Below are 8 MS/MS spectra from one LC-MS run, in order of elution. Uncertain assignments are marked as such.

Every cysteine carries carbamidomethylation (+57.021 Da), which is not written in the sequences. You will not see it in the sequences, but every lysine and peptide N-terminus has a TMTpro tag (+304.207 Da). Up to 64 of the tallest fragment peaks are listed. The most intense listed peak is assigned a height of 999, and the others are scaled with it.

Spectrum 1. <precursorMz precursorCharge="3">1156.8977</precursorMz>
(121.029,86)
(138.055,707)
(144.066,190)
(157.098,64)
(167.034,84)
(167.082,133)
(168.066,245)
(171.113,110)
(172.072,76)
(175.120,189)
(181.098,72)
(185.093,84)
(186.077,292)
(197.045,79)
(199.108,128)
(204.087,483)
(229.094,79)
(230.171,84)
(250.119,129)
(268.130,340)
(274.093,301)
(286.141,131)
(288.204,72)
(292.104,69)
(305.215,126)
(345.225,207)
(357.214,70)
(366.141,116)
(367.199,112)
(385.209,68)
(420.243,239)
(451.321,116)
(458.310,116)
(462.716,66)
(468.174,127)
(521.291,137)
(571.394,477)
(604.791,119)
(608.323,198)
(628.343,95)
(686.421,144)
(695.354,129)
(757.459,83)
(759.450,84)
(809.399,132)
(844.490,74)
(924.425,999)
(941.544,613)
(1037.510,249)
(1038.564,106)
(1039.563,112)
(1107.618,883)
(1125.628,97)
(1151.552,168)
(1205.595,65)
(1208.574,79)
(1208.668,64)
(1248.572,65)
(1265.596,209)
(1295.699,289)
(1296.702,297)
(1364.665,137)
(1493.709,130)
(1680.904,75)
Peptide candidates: {"DTSSNDINGGVEPTPSTVSTPS(ph)PSADLLGLR": "95%"}
Molecular formula: C136[13C]7H236N37[15N]2O58P | Protein: AP-2 complex subunit alpha-1 (Ap2a1, P17426) | Taxon: Mus musculus
Fragment ions: {"924.425": "b6", "1107.618": "y11-H3PO4", "941.544": "y9", "571.394": "y5", "268.130": "internal GVE-H2O", "1296.702": "y13-H3PO4 isotope", "1295.699": "y13-H3PO4", "1037.510": "b7", "420.243": "b1", "1265.596": "b10", "345.225": "y3", "608.323": "b3", "175.120": "y1", "1151.552": "b8", "686.421": "y6", "521.291": "b2", "1364.665": "b11", "167.082": "internal PS-H2O", "809.399": "b5", "286.141": "internal GVE", "1493.709": "b12", "695.354": "b4", "199.108": "internal PT", "305.215": "intact tag", "458.310": "y4", "171.113": "internal LG", "185.093": "internal PS", "757.459": "y7", "229.094": "internal NGG", "1208.574": "b9", "172.072": "internal NG", "844.490": "y8", "288.204": "y2", "181.098": "internal PT-H2O", "385.209": "internal PSTV", "1205.595": "y11", "1248.572": "b10-NH3", "157.098": "internal GV", "1208.668": "y12-H3PO4"}

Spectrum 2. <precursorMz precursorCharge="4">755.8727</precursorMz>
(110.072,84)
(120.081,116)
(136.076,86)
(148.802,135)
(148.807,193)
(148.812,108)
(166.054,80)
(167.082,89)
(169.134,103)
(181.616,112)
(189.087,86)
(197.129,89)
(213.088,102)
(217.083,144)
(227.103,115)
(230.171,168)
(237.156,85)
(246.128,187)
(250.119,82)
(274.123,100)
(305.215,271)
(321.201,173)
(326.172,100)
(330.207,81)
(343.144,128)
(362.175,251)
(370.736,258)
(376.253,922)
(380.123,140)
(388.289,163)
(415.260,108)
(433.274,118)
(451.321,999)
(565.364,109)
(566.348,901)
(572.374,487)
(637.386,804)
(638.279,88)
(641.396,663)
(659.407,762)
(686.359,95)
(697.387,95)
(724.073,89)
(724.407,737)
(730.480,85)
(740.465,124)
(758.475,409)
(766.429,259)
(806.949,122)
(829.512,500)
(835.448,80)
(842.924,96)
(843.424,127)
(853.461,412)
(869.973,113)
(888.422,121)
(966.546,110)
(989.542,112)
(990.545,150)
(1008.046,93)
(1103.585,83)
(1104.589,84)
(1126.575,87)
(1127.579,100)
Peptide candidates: {"APVSVACGGES(ph)PLDGICLSEADK": "99%"}
Molecular formula: C112[13C]14H209N28[15N]4O46PS2 | Protein: Transforming acidic coiled-coil-containing protein 1 (Tacc1, Q6Y685) | Taxon: Mus musculus
Fragment ions: {"451.321": "y1", "376.253": "b1", "566.348": "y2", "637.386": "y3", "659.407": "b4", "641.396": "b4-H2O", "829.512": "b6", "572.374": "b3", "853.461": "y5", "758.475": "b5", "305.215": "intact tag", "766.429": "y4", "246.128": "internal IC-CO", "217.083": "internal SE", "740.465": "b5-H2O", "989.542": "b7", "966.546": "y6", "169.134": "internal PV-CO", "326.172": "internal PLD", "274.123": "internal IC", "1127.579": "y7 isotope", "197.129": "internal PV", "1126.575": "y7", "189.087": "internal SE-CO", "730.480": "a5", "1104.589": "b9 isotope", "1103.585": "b9", "835.448": "y5-H2O"}

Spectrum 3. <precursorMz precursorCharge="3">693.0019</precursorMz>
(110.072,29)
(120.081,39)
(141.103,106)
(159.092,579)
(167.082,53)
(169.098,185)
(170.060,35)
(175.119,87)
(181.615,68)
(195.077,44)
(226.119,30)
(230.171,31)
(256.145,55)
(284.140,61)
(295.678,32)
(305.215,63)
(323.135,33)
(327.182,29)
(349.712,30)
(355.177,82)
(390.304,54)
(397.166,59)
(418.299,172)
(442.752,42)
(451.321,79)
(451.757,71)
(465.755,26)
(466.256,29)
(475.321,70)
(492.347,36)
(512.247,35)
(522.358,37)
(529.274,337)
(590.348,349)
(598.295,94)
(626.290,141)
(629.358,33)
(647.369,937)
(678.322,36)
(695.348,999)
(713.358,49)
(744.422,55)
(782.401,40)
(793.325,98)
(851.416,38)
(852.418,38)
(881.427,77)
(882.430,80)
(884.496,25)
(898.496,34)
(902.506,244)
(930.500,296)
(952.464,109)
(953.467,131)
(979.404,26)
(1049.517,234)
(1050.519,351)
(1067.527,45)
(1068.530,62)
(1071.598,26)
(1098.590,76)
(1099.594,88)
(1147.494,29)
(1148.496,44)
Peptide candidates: {"LGDGPWPAWPS(ph)PQER": "99%"}
Molecular formula: C86[13C]7H135N22[15N]2O28P | Protein: non-specific serine/threonine protein kinase (Lmtk3, A0A3B2WCD2) | Taxon: Mus musculus
Fragment ions: {"695.348": "y6-H3PO4", "647.369": "b4", "159.092": "imm. W", "590.348": "b3", "529.274": "y4", "930.500": "b6", "902.506": "a6", "1049.517": "y9-H3PO4", "169.098": "internal PA", "418.299": "b1", "953.467": "y8-H3PO4 isotope", "952.464": "y8-H3PO4", "141.103": "internal PA-CO", "793.325": "y6", "598.295": "y5-H3PO4", "1099.594": "b8 isotope", "175.119": "y1", "355.177": "internal WPA", "882.430": "y7-H3PO4 isotope", "881.427": "y7-H3PO4", "1098.590": "b8", "475.321": "b2", "305.215": "intact tag", "284.140": "internal PW", "397.166": "y6++", "256.145": "internal PW-CO", "744.422": "b5", "390.304": "a1", "512.247": "y4-NH3", "629.358": "b4-H2O", "226.119": "internal PQ", "1147.494": "y9", "979.404": "y7"}

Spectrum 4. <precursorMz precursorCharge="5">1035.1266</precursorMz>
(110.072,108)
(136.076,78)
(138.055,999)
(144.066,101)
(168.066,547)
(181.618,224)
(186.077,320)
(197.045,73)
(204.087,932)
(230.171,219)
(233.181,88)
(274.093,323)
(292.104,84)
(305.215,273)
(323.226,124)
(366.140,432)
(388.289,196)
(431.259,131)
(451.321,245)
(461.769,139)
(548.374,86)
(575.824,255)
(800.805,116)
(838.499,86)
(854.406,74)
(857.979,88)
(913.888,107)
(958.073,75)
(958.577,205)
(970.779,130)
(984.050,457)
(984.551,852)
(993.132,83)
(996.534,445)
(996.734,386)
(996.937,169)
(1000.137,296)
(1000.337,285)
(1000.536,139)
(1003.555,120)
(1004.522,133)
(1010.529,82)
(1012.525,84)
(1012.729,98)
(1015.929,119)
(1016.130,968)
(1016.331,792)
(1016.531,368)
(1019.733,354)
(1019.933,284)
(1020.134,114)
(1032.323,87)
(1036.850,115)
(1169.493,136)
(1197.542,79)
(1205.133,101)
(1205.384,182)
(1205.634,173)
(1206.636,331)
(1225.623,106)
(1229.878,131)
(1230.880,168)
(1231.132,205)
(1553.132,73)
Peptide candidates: {"GS(ph)YMEVEDNRS(ph)QVETEDLILKPGVVHVIDIDRGEEK": "40%", "GS(ph)YMEVEDNRSQVET(ph)EDLILKPGVVHVIDIDRGEEK": "15%"}
Positional isomers that this scan does not fully resolve.
Fragment ions (top candidate): {"984.551": "y15++ isotope", "984.050": "y15++", "305.215": "intact tag", "575.824": "y7++", "451.321": "y1", "461.769": "y5++", "431.259": "b2-H3PO4", "110.072": "imm. H", "1197.542": "b8-H3PO4", "136.076": "imm. Y", "854.406": "b5-H3PO4"}

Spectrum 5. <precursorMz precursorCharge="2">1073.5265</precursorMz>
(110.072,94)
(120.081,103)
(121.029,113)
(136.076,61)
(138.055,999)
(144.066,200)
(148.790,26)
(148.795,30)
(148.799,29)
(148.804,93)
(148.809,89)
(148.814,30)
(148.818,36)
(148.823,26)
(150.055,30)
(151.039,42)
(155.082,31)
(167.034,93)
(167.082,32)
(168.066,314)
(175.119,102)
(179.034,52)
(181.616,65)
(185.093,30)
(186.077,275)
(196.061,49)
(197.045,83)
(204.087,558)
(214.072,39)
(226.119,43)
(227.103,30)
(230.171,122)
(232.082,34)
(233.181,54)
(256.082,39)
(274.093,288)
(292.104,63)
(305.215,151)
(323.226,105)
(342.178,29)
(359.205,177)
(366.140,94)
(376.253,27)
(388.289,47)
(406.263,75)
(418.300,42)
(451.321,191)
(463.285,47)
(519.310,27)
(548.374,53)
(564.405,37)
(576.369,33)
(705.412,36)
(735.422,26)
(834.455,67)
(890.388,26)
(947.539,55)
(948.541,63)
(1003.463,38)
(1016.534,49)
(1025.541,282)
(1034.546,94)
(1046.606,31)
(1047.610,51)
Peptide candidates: {"TGLEELVLSEMNS(ph)PSR": "70%", "TGLEELVLS(ph)EMNSPSR": "20%"}
Positional isomers that this scan does not fully resolve.
Protein: GRIP1-associated protein 1 (Gripap1, Q8VD04) | Taxon: Mus musculus
Fragment ions (top candidate): {"359.205": "y3", "305.215": "intact tag", "175.119": "y1", "406.263": "b1", "834.455": "b5", "948.541": "b6 isotope", "947.539": "b6", "548.374": "a3", "463.285": "b2", "705.412": "b4", "576.369": "b3", "1046.606": "b7", "342.178": "y3-NH3"}

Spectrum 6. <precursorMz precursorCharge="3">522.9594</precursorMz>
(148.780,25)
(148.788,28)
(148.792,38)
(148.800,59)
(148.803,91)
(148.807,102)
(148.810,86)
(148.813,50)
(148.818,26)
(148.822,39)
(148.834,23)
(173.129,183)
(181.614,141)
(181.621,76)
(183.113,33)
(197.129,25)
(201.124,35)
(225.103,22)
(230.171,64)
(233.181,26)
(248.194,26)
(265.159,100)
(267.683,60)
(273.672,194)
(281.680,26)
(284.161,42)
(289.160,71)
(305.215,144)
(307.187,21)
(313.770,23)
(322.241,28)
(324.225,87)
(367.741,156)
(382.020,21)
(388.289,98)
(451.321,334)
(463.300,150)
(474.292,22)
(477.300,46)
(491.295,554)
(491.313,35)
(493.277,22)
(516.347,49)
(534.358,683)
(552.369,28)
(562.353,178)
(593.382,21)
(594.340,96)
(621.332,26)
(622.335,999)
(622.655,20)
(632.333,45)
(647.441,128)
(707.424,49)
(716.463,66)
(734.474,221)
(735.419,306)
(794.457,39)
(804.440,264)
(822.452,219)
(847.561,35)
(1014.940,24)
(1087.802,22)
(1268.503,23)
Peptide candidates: {"WMLSLT(ph)K": "99%"}
Molecular formula: C57[13C]14H118N11[15N]4O19PS | Protein: 2',3'-cyclic-nucleotide 3'-phosphodiesterase (Cnp, P16330) | Taxon: Mus musculus
Fragment ions: {"622.335": "b2", "534.358": "y2-H3PO4", "491.295": "b1", "451.321": "y1", "735.419": "b3", "804.440": "b4-H2O", "734.474": "y4-H3PO4", "822.452": "b4", "173.129": "internal LS-CO", "367.741": "y4-H3PO4++", "463.300": "a1", "305.215": "intact tag", "647.441": "y3-H3PO4", "594.340": "a2", "324.225": "y3-H3PO4++", "267.683": "y2-H3PO4++", "707.424": "a3", "632.333": "y2", "794.457": "a4", "847.561": "y5-H3PO4", "201.124": "internal LS", "183.113": "internal LS-H2O"}

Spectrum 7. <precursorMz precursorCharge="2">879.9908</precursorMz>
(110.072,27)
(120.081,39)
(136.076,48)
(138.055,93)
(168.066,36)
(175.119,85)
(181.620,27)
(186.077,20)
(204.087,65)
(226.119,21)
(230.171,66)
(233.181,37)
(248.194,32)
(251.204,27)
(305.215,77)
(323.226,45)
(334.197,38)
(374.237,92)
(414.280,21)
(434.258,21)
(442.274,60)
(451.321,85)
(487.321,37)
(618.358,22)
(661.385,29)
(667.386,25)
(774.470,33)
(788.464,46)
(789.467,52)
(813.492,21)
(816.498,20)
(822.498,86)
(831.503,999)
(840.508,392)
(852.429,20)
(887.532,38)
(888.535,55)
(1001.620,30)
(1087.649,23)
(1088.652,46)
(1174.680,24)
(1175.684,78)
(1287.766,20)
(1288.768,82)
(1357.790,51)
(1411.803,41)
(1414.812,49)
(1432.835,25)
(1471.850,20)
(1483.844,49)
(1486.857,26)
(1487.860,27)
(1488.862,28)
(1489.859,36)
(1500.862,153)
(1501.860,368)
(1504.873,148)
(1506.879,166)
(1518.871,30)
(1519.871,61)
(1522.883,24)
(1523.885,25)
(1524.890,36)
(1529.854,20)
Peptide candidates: {"S(ph)LSSIVGLSGVSLR": "90%"}
Molecular formula: C67[13C]7H133N18[15N]2O26P | Protein: Voltage-gated potassium channel KCNC3 (Kcnc3, Q63959) | Taxon: Mus musculus
Fragment ions: {"175.119": "y1", "305.215": "intact tag", "788.464": "y8", "887.532": "y9", "487.321": "b2-H3PO4", "774.470": "b5-H3PO4", "661.385": "b4-H3PO4", "1174.680": "y12", "1087.649": "y11", "618.358": "y6", "1287.766": "y13"}

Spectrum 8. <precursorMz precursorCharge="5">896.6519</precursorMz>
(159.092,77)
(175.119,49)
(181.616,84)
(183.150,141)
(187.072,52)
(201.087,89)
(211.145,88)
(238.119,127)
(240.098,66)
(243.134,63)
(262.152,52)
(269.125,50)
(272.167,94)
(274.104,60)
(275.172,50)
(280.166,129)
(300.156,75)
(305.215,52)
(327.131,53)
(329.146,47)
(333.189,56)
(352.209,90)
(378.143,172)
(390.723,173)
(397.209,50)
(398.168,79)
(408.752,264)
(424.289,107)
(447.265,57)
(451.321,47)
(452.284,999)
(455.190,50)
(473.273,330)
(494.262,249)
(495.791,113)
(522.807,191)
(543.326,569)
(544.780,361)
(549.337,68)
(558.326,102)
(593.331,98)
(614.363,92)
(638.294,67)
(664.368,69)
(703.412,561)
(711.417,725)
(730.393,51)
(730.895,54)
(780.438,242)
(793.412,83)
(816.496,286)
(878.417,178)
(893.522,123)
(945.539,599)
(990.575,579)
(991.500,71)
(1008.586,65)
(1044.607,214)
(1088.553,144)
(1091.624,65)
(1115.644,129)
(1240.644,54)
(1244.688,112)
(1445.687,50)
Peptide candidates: {"FPPGLEVAEQSSGELGPGNEPAAHSLWDLTPLS(ph)PAPLASR": "90%"}
Molecular formula: C191[13C]7H306N49[15N]2O65P | Protein: Microtubule-associated protein 1A (Map1a, Q9QYR6) | Taxon: Mus musculus
Fragment ions: {"452.284": "b1", "711.417": "y7", "945.539": "b6", "990.575": "y10-H3PO4", "543.326": "y5", "703.412": "b4", "544.780": "y10++", "816.496": "b5", "494.262": "internal PPGLE", "780.438": "y8-H3PO4", "1044.607": "b7", "878.417": "y8", "390.723": "y8-H3PO4++", "378.143": "internal PLS(ph)", "1088.553": "y10", "183.150": "internal PL-CO", "1115.644": "b8", "893.522": "y9-H3PO4", "495.791": "y10-H3PO4++", "1244.688": "b9", "424.289": "a1", "593.331": "internal PPGLEV", "272.167": "y5++", "614.363": "y6", "201.087": "internal AE", "211.145": "internal PL", "398.168": "internal PGNE", "159.092": "imm. W", "300.156": "internal GLE", "991.500": "y9", "549.337": "b2", "1091.624": "y11-H3PO4", "243.134": "internal LE", "274.104": "internal SGE", "447.265": "y9-H3PO4++", "333.189": "y3", "305.215": "intact tag", "262.152": "y2", "187.072": "internal GE", "269.125": "internal PGN", "397.209": "internal PGLE", "175.119": "y1", "329.146": "internal AEQ"}

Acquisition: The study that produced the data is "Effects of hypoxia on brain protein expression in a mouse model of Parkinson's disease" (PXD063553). This sample is of Mus musculus origin. Sample conditions: strain: C57BL/6J; material: substantia nigra; extract: phosphopeptide enrichment (Fe-NTA); method: TMTpro multiplex, Orbitrap LC-MS/MS; mixed conditions: alpha-synuclein monomer or preformed fibril injection, normoxia (21% oxygen) or hypoxia (11% oxygen). Protease used: trypsin. The experiment used HCD for fragmentation.